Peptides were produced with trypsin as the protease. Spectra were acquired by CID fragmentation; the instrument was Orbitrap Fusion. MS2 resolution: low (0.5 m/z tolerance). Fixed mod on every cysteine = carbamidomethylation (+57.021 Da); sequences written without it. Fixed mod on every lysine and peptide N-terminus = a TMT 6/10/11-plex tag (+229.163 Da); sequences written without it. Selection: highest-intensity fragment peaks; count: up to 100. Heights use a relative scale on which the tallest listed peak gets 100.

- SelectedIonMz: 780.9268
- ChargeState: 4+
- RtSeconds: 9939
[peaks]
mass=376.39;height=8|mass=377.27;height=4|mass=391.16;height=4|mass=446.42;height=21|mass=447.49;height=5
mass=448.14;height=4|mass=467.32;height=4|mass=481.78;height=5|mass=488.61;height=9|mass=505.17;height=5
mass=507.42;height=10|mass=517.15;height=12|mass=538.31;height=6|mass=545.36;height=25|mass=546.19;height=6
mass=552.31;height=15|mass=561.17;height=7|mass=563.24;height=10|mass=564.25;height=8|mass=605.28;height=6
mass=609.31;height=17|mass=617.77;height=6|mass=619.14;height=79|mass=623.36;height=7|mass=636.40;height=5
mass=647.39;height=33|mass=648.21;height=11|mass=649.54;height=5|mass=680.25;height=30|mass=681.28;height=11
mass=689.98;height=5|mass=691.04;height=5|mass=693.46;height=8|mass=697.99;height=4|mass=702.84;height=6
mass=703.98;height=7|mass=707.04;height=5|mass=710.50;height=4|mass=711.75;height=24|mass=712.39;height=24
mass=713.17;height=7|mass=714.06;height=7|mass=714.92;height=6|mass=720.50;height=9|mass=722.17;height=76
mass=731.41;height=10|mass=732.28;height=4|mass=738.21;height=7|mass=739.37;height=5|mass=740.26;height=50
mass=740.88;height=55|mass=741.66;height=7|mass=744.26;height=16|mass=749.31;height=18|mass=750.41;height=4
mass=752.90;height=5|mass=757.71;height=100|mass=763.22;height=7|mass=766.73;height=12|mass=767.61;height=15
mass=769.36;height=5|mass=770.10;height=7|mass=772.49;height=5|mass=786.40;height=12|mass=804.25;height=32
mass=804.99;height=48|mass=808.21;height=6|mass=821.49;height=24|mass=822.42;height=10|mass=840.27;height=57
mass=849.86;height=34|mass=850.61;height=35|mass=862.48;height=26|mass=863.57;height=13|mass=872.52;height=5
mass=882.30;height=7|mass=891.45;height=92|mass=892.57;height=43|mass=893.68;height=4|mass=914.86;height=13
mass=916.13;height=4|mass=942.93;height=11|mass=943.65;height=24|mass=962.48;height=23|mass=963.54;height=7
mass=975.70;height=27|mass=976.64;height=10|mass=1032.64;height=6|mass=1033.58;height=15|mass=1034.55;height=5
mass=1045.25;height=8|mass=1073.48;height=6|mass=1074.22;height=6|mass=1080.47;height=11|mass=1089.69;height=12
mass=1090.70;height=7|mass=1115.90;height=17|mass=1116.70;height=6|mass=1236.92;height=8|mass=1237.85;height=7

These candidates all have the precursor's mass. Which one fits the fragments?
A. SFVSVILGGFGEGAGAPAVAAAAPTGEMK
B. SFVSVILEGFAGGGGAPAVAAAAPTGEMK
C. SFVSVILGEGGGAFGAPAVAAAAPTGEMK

A, peptide SFVSVILGGFGEGAGAPAVAAAAPTGEMK. The counts of b and y ions that match are 27 for A, 19 for B and 21 for C.

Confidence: 0.99
Fragment matches:
- 376.39: y1
- 446.42: y6^2+
- 507.42: y2
- 545.36: b3-18 or b9^2+
- 563.24: b3
- 636.40: y3
- 647.39: b11^2+
- 693.46: y4
- 731.41: b5-18
- 732.28: b5-18 M+1
- 749.31: b5
- 750.41: b5 M+1
- 757.71: y14^2+
- 786.40: y15^2+
- 804.25: b15^2+
- 821.49: y16^2+
- 840.27: b16^2+
- 849.86: y17^2+
- 862.48: b6
- 863.57: b6 M+1
- 891.45: y6
- 892.57: y6 M+1
- 914.86: y18^2+ or b18-18^2+
- 942.93: y19^2+
- 962.48: y7
- 963.54: y7 M+1
- 975.70: b7
- 976.64: b7 M+1
- 1032.64: b8
- 1033.58: y8
- 1034.55: y8 M+1
- 1045.25: y21^2+
- 1073.48: y22^2+
- 1089.69: b9
- 1090.70: b9 M+1
- 1115.90: b23^2+